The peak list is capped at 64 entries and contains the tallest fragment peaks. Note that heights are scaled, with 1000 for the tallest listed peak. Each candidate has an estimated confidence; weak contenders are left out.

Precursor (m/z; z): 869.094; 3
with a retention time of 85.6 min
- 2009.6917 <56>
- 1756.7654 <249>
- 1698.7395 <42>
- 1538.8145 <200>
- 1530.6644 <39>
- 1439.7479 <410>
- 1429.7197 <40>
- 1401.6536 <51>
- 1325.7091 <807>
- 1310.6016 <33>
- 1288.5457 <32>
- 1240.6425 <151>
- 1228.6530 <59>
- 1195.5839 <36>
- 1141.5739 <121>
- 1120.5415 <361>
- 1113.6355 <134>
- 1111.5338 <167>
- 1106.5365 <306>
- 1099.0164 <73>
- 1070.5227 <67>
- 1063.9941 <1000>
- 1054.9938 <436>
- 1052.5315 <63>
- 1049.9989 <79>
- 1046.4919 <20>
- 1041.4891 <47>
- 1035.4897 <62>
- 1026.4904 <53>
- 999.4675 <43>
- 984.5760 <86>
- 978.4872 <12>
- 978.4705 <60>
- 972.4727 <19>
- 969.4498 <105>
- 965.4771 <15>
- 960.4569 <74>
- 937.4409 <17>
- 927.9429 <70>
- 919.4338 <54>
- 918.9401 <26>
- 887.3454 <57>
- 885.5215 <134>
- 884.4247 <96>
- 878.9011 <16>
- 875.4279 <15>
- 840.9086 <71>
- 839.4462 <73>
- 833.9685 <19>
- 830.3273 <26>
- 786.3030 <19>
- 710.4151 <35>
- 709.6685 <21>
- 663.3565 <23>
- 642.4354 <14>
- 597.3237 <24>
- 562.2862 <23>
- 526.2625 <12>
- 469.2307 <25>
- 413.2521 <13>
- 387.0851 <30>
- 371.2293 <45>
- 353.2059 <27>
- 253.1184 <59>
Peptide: KIEPELEGSSAVTSHDSSTNGLISF, secure, 99%
Monoisotopic mass: 2604.2555 Da
Backbone bonds with an ion: 15 of 24
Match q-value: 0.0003
Protein: Glucose-6-phosphate isomerase (Gpi, P06745)
Residues: 524-548
Fragment ions:
y2 +SF 253.1184
b3 +KIE 371.2293
b5 +PE 597.3237
b6 +L 710.4151
b7 +E 839.4462
b10 +GSS 1070.5227
b11 +A 1141.5739
b12 +V 1240.6425
b16 2+ 840.9086
b17 2+ +S 884.4247
b18 2+ +S 927.9429
b19 2+ +T 978.4705
b20 2+ +N 1035.4897
b21 2+ +G 1063.9941
b22 2+ +L 1120.5415
b10-H2O 1052.5315
b11-H2O 2+ 562.2862
b17-H2O 2+ 875.4279
b18-H2O 2+ 918.9401
b18-NH3 2+ 919.4338
b19-H2O 2+ 969.4498
b20-H2O 2+ 1026.4904
b21-H2O 2+ 1054.9938
b22-H2O 2+ 1111.5338
int. IEPE 469.2307

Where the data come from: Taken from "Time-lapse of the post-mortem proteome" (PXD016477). Organism of origin: Mus musculus. Sample details: strain: CBB6F1; material: mandible (dentary); genotype: wild type; treatment: post-mortem at 21 °C; time: 24 h post-mortem. Digestion was done with trypsin. Acquisition was done on Q Exactive.